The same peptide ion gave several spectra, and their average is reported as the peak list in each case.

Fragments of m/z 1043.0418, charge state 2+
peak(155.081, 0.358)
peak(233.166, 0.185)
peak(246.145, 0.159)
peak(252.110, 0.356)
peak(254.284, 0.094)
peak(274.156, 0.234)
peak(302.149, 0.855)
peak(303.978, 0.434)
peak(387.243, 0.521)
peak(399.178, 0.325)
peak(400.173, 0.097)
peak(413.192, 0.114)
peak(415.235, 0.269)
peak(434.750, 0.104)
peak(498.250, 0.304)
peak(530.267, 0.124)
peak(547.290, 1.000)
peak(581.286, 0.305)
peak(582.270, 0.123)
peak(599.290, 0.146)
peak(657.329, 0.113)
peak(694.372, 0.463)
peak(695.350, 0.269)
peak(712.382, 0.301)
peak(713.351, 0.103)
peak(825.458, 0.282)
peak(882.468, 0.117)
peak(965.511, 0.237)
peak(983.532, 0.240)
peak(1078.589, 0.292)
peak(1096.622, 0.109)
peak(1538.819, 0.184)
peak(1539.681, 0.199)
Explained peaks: {"y2": 246.145, "y5": 547.290, "b2": 252.110, "b3": 399.178, "b4": 498.250, "b5": 599.290, "b6": 712.382, "b7": 825.458, "b8": 882.468, "b9": 983.532, "b10": 1096.622, "b14": 1538.819, "y5-NH3": 530.267, "b5-H2O": 581.286, "b5-NH3": 582.270, "b6-H2O": 694.372, "b6-NH3": 695.350, "b9-H2O": 965.511, "b10-H2O": 1078.589, "int PG": 155.081, "int PGF": 302.149, "int PGFI": 415.235}
Peptide call: NHFVTILGTIQGEQPGFIN (confidence 99%)
Elemental formula: C95H145N25O28; Explained intensity: 76%; Organism: Escherichia coli

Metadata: The specimen is from Escherichia coli. Fragmentation was carried out by HCD.